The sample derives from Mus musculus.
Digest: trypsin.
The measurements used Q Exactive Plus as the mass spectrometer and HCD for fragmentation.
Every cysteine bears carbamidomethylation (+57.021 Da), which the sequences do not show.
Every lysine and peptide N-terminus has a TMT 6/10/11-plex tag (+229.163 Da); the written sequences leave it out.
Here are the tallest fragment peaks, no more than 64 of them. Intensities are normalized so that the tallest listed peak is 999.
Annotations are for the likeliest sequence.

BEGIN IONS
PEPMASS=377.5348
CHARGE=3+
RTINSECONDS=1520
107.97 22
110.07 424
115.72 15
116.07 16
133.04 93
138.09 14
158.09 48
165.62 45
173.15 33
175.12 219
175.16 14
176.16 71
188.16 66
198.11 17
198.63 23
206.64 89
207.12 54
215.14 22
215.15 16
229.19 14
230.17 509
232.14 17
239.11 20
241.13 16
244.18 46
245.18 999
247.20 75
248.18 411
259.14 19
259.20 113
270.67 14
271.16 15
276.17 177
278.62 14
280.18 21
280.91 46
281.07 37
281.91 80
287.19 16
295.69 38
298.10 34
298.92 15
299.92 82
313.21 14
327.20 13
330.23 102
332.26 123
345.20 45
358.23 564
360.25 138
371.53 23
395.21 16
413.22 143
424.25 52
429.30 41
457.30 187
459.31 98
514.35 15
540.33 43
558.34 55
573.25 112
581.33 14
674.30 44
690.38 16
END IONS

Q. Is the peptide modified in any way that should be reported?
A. No, nothing to report.

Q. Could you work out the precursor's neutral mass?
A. Computed: 1129.583 Da. Method: (m/z − 1.00728) × 3.

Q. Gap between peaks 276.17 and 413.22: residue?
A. The spacing of 137.05 matches histidine (H), whose residue mass is 137.06.

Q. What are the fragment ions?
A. 175.12 [y1+], 276.17 [y2+], 413.22 [y3+], 207.12 [y3++], 573.25 [y4+], 674.30 [y5+], 358.23 [b1+], 457.30 [b2+], 558.34 [b3+], 158.09 [y1-NH3+], 259.14 [y2-NH3+], 395.21 [y3-H2O+], 198.11 [y3-H2O++], 278.62 [y4-NH3++], 540.33 [b3-H2O+], 330.23 [a1+], 429.30 [a2+], 371.53 [parent-H2O+++], 110.07 [imm(H)], 133.04 [imm(C(cam))], 230.17 [tag ion]

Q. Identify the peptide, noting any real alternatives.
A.
* QVTCHTR (prob. 99%)

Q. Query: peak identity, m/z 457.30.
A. The identity of the m/z 457.30 peak is b2+: the first 2 residues (QV), charge 1+.

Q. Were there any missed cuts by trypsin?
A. None.

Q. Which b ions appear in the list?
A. b1, b2 and b3.

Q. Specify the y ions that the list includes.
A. y1, y2, y3, y4 and y5.